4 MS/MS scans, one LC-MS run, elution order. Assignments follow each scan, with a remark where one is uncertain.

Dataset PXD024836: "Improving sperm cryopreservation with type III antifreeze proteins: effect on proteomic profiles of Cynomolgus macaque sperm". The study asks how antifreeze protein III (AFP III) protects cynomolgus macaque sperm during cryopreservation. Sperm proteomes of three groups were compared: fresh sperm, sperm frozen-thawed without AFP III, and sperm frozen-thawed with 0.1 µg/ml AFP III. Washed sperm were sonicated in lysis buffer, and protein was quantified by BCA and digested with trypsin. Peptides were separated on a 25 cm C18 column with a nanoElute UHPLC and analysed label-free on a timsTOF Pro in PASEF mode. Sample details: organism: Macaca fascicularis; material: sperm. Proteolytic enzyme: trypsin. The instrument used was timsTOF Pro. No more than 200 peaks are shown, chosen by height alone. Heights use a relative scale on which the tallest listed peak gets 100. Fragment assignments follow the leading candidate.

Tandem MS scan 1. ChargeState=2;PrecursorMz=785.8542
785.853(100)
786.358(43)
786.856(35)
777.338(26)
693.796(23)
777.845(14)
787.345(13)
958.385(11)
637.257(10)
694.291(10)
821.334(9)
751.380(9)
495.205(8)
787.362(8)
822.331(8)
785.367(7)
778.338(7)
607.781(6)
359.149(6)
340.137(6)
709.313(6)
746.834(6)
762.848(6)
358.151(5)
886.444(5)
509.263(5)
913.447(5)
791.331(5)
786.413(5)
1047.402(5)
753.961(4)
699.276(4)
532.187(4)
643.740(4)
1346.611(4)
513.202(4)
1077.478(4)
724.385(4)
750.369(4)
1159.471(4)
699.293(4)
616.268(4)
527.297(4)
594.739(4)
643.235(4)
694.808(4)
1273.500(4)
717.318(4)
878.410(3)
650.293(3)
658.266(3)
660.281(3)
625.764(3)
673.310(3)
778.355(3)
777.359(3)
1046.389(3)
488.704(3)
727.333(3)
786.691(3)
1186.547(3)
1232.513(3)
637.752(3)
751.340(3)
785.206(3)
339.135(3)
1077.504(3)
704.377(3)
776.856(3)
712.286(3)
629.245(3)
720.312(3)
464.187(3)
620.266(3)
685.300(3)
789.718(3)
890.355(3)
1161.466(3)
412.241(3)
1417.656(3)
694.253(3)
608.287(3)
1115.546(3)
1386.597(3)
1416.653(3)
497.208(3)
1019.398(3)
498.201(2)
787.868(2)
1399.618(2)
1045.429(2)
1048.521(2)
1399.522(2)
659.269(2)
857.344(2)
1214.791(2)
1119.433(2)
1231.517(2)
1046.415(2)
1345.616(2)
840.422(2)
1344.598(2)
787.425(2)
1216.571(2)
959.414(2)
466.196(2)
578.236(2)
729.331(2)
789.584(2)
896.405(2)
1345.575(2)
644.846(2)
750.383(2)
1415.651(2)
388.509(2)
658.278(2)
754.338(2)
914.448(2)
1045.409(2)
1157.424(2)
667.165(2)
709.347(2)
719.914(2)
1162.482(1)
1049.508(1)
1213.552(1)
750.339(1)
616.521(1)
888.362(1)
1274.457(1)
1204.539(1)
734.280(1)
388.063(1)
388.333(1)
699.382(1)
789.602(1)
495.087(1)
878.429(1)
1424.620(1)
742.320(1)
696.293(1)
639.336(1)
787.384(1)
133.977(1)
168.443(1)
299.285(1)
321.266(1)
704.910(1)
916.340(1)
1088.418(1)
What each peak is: 358.151 (y3 +MAH); 495.205 (y4 +H); 658.278 (y5 +Y); 821.334 (y6 +Y); 958.385 (y7 +H); 1045.429 (y8 +S); 1159.471 (y9 +N); 1273.500 (y10 +N); 637.257 (y10²⁺); 1386.597 (y11 +L); 693.796 (y11²⁺); 750.339 (y12²⁺ +L); 750.383 (b7); 913.447 (b8 +Y); 1213.552 (b10 +YH); 1344.598 (b11 +M); 1415.651 (b12 +A); 685.300 (y11-NH3²⁺); 509.263 (b5-NH3); 896.405 (b8-NH3); 776.856 (precursor-H2O²⁺); 777.359 (precursor-NH3²⁺); 464.187 (internal-HYY); 822.331 (y6 M+1); 914.448 (b8 M+1); 1416.653 (b12 M+1); 1417.656 (b12 M+2)
Potential peptides:
- ALLNNSHYYHMAH (confidence 99%)
Modified residues: none
Chemical formula: C70H99N21O19S
Mass error: -13.3 ppm
Share of listed intensity explained: 18%

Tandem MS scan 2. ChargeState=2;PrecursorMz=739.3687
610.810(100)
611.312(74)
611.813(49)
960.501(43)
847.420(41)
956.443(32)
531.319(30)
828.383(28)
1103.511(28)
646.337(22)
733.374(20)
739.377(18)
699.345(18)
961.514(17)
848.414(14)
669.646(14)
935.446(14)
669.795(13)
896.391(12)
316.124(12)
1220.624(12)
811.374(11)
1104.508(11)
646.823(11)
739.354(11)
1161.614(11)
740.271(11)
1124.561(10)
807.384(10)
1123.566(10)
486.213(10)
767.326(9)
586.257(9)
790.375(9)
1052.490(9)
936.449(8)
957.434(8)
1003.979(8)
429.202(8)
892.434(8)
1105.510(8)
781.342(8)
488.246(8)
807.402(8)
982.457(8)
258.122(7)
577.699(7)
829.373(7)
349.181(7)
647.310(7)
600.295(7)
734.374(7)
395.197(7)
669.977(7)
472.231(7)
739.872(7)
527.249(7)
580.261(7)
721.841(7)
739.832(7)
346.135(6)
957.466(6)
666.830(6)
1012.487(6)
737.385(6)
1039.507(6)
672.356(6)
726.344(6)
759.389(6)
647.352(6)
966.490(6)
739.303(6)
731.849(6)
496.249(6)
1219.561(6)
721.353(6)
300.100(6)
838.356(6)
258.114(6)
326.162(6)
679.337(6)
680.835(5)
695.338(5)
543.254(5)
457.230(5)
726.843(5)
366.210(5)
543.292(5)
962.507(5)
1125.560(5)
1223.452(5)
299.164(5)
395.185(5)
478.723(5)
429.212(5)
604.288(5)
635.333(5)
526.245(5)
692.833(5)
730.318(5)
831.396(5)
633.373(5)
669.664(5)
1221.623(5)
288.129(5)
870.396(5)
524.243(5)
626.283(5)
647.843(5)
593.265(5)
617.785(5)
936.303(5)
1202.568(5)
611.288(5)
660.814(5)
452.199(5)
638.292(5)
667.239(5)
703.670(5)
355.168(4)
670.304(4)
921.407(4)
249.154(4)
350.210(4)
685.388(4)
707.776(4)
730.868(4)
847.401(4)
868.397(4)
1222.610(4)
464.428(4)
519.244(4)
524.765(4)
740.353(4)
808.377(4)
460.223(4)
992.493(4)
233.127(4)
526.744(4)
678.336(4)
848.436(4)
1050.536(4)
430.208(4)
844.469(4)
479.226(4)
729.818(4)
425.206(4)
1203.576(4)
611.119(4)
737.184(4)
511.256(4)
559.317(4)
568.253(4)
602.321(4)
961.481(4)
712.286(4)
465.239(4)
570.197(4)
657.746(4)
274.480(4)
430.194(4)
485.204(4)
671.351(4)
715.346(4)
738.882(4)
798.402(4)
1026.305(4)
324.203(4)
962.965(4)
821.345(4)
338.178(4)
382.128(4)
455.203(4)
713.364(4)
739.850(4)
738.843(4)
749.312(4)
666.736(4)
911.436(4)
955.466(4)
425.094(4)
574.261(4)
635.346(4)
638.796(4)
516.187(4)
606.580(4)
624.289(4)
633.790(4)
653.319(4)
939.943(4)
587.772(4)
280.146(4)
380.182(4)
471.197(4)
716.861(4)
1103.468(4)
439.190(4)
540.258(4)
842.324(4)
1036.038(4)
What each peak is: 531.319 (y5); 733.374 (y7 +SN[Deamidated]); 847.420 (y8 +N); 960.501 (y9 +L); 1123.566 (y10 +Y); 1220.624 (y11 +P); 610.810 (y11²⁺); 646.337 (y12²⁺ +A); 258.122 (b2 +WA); 355.168 (b3 +P); 730.868 (precursor-NH3²⁺); 488.246 (internal-PYLN); 611.312 (y11²⁺ M+1); 611.813 (y11²⁺ M+2); 734.374 (y7 M+1); 1124.561 (y10 M+1); 1125.560 (y10 M+2); 1221.623 (y11 M+1)
Potential peptides:
- WAPYLNSN[Deamidated]GLVSR (confidence 98%)
Modified residues: deamidation on N8
Chemical formula: C67H100N18O20
Mass error: -9.0 ppm
Share of listed intensity explained: 29%

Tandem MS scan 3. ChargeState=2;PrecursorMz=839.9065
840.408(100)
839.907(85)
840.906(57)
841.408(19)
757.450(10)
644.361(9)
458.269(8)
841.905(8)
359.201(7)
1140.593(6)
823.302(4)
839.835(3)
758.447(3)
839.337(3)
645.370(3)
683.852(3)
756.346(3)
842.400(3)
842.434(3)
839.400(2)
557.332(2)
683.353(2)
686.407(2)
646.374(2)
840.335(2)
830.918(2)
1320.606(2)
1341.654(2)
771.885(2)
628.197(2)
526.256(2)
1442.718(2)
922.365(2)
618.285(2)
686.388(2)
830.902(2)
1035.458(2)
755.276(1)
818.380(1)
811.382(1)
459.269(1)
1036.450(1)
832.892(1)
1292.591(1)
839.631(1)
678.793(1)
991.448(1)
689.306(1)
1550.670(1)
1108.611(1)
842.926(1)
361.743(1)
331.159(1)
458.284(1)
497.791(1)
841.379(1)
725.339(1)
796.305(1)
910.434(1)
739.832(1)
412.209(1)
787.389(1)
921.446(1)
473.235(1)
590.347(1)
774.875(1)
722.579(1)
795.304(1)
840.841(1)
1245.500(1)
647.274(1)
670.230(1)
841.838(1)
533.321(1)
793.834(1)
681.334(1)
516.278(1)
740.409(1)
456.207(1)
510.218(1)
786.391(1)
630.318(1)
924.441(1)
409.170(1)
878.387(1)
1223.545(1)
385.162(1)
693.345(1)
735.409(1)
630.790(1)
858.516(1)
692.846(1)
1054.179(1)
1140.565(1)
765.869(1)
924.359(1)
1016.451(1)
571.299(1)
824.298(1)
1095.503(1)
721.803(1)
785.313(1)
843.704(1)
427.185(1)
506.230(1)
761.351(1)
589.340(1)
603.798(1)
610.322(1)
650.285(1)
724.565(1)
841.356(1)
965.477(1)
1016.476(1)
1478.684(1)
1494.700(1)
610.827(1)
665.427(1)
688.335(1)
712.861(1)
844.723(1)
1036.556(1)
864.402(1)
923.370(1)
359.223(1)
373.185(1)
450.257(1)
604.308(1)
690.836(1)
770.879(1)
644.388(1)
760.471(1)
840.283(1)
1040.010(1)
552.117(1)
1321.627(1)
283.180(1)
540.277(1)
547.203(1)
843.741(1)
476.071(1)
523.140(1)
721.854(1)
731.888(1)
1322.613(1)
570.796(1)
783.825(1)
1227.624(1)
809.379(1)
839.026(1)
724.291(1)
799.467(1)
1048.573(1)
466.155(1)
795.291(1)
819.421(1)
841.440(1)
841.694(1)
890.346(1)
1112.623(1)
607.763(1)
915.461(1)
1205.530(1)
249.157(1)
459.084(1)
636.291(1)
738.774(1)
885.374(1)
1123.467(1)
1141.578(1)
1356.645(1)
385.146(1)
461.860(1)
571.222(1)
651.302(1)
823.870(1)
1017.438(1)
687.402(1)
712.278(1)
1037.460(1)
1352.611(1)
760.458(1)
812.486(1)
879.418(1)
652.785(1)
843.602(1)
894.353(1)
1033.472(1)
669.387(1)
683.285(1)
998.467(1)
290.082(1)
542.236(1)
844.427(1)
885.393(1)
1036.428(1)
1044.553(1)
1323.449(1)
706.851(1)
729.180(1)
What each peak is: 359.201 (y3 +PSR); 458.269 (y4 +V); 557.332 (y5 +V); 644.361 (y6 +S); 757.450 (y7 +L); 1108.611 (y10 +DHV); 683.353 (y13²⁺ +AGE); 385.146 (b4); 571.222 (b6 +GE); 823.302 (b8 +DH); 922.365 (b9 +V); 1035.458 (b10 +L); 1320.606 (b13 +SVV); 610.322 (y11-H2O²⁺); 1017.438 (b10-H2O); 795.304 (a8); 830.902 (precursor-H2O²⁺); 839.907 (precursor²⁺); 459.269 (y4 M+1); 610.827 (y11-H2O²⁺ M+1); 645.370 (y6 M+1); 646.374 (y6 M+2); 683.852 (y13²⁺ M+1); 758.447 (y7 M+1); 824.298 (b8 M+1); 840.408 (precursor²⁺ M+1); 840.906 (precursor²⁺ M+2); 841.408 (precursor²⁺ M+3); 923.370 (b9 M+1)
Potential peptides:
- C[Pyro-carbamidomethyl]GLAGEDHVLSVVPSR (confidence 70%)

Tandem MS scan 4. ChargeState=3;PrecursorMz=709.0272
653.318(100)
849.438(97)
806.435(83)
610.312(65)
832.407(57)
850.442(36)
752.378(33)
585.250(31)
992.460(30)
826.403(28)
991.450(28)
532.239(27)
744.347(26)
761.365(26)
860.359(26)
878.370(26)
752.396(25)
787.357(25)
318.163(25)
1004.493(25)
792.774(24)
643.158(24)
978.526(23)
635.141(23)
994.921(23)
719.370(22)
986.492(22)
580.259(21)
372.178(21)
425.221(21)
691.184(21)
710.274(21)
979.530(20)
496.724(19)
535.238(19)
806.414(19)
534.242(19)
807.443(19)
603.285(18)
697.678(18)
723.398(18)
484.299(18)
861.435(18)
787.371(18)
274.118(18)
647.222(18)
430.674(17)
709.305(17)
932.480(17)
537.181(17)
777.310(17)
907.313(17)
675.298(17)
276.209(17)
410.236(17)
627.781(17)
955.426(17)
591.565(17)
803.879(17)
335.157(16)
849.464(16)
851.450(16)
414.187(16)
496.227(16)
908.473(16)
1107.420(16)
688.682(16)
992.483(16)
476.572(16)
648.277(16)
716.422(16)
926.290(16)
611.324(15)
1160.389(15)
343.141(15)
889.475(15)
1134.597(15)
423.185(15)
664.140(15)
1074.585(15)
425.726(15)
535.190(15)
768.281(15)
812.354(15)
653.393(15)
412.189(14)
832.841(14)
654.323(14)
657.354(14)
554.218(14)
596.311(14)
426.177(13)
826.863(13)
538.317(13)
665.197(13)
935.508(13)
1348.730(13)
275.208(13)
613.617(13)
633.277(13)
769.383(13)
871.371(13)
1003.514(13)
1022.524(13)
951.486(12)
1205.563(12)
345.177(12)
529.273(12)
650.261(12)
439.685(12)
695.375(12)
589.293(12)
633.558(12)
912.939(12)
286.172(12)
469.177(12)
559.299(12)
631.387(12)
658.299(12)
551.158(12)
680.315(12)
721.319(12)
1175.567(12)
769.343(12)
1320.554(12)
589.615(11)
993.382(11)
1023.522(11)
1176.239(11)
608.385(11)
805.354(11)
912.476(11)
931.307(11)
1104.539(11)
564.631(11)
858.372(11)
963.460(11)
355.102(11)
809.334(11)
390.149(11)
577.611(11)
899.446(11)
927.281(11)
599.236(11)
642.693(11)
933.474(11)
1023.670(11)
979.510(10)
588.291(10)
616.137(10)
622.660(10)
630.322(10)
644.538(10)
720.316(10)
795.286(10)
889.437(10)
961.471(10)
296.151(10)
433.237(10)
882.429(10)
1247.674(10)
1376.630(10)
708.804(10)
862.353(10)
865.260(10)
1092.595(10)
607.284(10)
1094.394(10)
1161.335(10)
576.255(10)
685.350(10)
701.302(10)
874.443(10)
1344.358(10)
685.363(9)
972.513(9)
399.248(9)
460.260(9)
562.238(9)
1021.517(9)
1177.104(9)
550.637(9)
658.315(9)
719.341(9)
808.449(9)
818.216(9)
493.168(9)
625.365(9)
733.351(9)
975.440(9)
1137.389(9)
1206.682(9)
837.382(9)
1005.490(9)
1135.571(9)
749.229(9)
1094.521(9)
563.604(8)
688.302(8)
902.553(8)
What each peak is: 433.237 (y3 +DK[Carbamyl]K); 653.318 (y5 +GY); 752.396 (y6 +V); 849.438 (y7 +P); 425.221 (y7²⁺); 1021.517 (y9 +AT); 1134.597 (y10 +I); 1247.674 (y11 +L); 1348.730 (y12 +T); 777.310 (b6); 878.370 (b7 +T); 991.450 (b8 +L); 1104.539 (b9 +I); 1175.567 (b10 +A); 318.163 (y5-H2O²⁺); 832.407 (y7-NH3); 932.480 (y8-H2O); 1003.514 (y9-H2O); 1004.493 (y9-NH3); 559.299 (y10-NH3²⁺); 826.403 (y14-NH3²⁺); 882.429 (y15-H2O²⁺); 860.359 (b7-H2O); 963.460 (a8); 286.172 (internal-IAT); 532.239 (internal-PVGYD); 425.726 (y7²⁺ M+1); 654.323 (y5 M+1); 850.442 (y7 M+1); 851.450 (y7 M+2); 992.460 (b8 M+1); 1005.490 (y9-NH3 M+1)
Potential peptides:
- TEIIC[Carbamidomethyl]C[Carbamidomethyl]TLIATPVGYDK[Carbamyl]K (confidence 30%)
- TEIIC[Carbamidomethyl]C[Carbamidomethyl]TLIATPVGYDKK[Carbamyl] (confidence 10%)